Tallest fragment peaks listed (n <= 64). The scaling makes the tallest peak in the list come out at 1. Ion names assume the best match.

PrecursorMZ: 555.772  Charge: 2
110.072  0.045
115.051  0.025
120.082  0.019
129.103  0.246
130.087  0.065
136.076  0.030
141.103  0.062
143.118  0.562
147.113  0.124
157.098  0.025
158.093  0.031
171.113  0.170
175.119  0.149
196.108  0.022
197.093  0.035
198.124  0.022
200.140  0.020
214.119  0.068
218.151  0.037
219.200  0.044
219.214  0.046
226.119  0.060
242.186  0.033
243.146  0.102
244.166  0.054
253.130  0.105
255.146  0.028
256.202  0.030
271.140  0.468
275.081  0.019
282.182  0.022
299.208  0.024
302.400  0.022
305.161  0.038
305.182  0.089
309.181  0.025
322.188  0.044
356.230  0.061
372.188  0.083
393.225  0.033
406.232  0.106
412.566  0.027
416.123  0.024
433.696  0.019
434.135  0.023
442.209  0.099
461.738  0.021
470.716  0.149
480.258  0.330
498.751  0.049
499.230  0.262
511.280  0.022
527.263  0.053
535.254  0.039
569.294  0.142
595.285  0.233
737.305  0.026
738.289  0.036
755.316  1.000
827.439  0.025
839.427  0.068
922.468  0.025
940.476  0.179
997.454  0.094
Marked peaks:
m/z 175.119: y1+ +R
m/z 322.188: y2+ +F
m/z 393.225: y3+ +A
m/z 480.258: y4+ +S
m/z 595.285: y5+ +D
m/z 755.316: y6+ +C(+57.02)
m/z 997.454: y7+ +K(+114.04)
m/z 499.230: y7++
m/z 356.230: b2+ +LK(+114.04)
m/z 158.093: y1-NH3+
m/z 305.161: y2-NH3+
m/z 737.305: y6-H2O+
m/z 738.289: y6-NH3+
m/z 434.135: internal-C(+57.02)DSA
m/z 120.082: Imm-F
ID: LK(+114.04)C(+57.02)DSAFR
How sure: very high
Mods: a diglycine remnant of ubiquitin on K2 and carbamidomethylation on C3 | Theoretical neutral mass: 1109.5288 Da | Intensity explained: 38% | Bonds covered: 7 of 7 | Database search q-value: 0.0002 | Source protein: Cyclic GMP-AMP synthase (CGAS, Q8N884) | Protein positions: 197-204 | Species: Homo sapiens | Precursor neutral mass: 1109.529 Da

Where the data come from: organism=Homo sapiens. Sample details: strain: U2OS; material: cells; treatment: MG132 (proteasome inhibitor); dose: 10 µM; time: 4 h; medium: DMEM with 10% fetal bovine serum; extract: diGly (K-ε-GG) antibody enrichment; fraction: pool P1. The protease here was trypsin. Acquisition: HCD on Q Exactive.